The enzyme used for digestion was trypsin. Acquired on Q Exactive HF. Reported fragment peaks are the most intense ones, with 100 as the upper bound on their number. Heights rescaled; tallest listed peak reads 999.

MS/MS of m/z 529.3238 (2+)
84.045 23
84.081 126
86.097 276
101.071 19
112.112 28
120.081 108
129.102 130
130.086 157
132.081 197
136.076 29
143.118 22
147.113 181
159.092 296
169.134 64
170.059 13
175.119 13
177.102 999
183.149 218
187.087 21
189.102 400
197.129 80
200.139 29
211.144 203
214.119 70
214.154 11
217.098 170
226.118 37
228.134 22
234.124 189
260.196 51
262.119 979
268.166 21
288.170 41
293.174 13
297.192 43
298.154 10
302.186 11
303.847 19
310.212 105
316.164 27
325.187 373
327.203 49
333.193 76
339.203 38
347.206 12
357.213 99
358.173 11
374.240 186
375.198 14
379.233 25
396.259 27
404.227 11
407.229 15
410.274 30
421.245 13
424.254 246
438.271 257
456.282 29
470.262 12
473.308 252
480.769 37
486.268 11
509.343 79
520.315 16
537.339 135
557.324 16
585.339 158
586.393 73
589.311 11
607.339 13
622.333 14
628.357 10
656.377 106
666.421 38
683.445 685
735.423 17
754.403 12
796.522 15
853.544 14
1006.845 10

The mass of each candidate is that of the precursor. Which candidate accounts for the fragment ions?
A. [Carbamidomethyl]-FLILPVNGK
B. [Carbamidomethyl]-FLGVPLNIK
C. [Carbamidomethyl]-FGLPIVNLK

Answer: C
The b and y ions that match come to 2 for A, 6 for B and 11 for C.

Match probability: 0.90
Annotation:
177.10  a1
262.12  b2
683.45  y6
86.10  Imm-L/I
473.31  y4
424.25  internal-PIVN
183.15  internal-LP-CO
211.14  internal-LP
234.12  a2
374.24  y3
147.11  y1
585.34  b5
130.09  y1-NH3
537.34  internal-PIVNL
129.10  y1-H2O
84.08  Imm-K-NH3
120.08  Imm-F
310.21  internal-PIV
357.21  y3-NH3
586.39  y5
214.12  internal-VN
260.20  y2
327.20  internal-IVN
666.42  y6-NH3
456.28  y4-NH3
200.14  internal-NL-CO
228.13  internal-NL
268.17  internal-GLP
520.32  precursor-H2O++
796.52  y7
853.54  y8
375.20  b3
347.21  a3